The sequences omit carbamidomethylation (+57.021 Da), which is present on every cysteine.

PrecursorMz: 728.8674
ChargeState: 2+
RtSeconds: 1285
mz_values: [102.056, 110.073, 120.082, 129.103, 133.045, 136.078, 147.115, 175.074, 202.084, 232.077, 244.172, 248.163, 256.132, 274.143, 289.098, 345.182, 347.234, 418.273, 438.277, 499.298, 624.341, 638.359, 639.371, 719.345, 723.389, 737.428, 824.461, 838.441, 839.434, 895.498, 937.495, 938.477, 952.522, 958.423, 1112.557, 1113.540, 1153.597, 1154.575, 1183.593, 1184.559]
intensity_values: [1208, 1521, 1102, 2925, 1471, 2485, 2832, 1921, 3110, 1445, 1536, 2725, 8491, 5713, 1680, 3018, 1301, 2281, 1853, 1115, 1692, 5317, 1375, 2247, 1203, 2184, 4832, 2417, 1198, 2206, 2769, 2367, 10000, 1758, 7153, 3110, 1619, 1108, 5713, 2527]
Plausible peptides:
- SSVACGASVGYAVTK (prob. 99%)
PTMs: only the fixed ones | Molecular formula: C61H101N17O22S | Monoisotopic mass: 1455.7028 Da | Error: +12.0 ppm | Share of listed intensity explained: 67% | Backbone bonds with an ion: 12 of 14 | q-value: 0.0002 | From protein: Regulator of chromosome condensation (RCC1, P18754) | Residues: 348-362 | Protein's organism: Homo sapiens | Peptide ends: one end was not made by the enzyme | Stretches of unproven order: G10-Y11
Identified fragments:
- 147.12: y1
- 248.16: y2
- 347.23: y3
- 418.27: y4
- 638.36: y6
- 737.43: y7
- 824.46: y8
- 895.50: y9
- 952.52: y10
- 1112.56: y11
- 1183.59: y12
- 175.07: b2
- 274.14: b3
- 345.18: b4
- 129.10: y1-H2O
- 256.13: b3-H2O
- 232.08: int(AC)
- 289.10: int(ACG)
- 133.05: C(cam) immonium
- 136.08: Y immonium

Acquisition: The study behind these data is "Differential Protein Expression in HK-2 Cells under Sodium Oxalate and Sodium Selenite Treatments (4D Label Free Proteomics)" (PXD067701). This sample is of Homo sapiens origin. Sample conditions: strain: HK-2; material: cells. For digestion, trypsin was used. These are HCD spectra acquired on Q Exactive.